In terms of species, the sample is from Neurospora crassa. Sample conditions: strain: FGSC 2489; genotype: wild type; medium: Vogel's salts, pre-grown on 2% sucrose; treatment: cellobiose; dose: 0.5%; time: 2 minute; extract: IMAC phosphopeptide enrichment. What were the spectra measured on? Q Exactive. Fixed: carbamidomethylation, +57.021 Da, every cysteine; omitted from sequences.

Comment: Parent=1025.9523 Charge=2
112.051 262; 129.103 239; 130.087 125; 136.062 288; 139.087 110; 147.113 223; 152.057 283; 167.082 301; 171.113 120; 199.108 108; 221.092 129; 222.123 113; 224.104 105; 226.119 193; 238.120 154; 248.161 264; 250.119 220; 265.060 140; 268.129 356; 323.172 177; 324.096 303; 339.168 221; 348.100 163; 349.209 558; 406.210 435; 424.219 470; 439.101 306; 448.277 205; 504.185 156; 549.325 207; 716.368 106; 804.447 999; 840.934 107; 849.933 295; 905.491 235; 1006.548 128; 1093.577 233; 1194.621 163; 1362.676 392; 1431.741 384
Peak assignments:
| m/z | ion |
|---|---|
| 147.113 | y1 +K |
| 248.161 | y2 +T |
| 349.209 | y3 +T |
| 448.277 | y4 +V |
| 549.325 | y5 +T |
| 804.447 | y8 +PSA |
| 905.491 | y9 +T |
| 1006.548 | y10 +T |
| 1093.577 | y11 +S |
| 1194.621 | y12 +T |
| 324.096 | b3 +GVS[+79.9663] |
| 130.087 | y1-NH3 |
| 1431.741 | y15-H3PO4 |
| 716.368 | y15-H3PO4(2+) |
| 139.087 | b2-H2O |
| 226.119 | b3-H3PO4 |
| 323.172 | b4-H3PO4 |
| 424.219 | b5-H3PO4 |
| 504.185 | b5-H2O |
| 129.103 | a2 |
| 171.113 | internal PT-CO |
| 199.108 | internal PT |
| 265.060 | internal S[+79.9663]P |
Ranking:
1) GVS[+79.9663]PTPS[+79.9663]ATSTTPSATVTTK - 0.95
Modifications: phosphorylation on S3 and phosphorylation on S7 | Formula: C79H137N21O38P2 | Error: -0.4 ppm | Share of listed intensity explained: 59% | Cleavages seen: 11 of 19 | Measured neutral mass: 2049.890 Da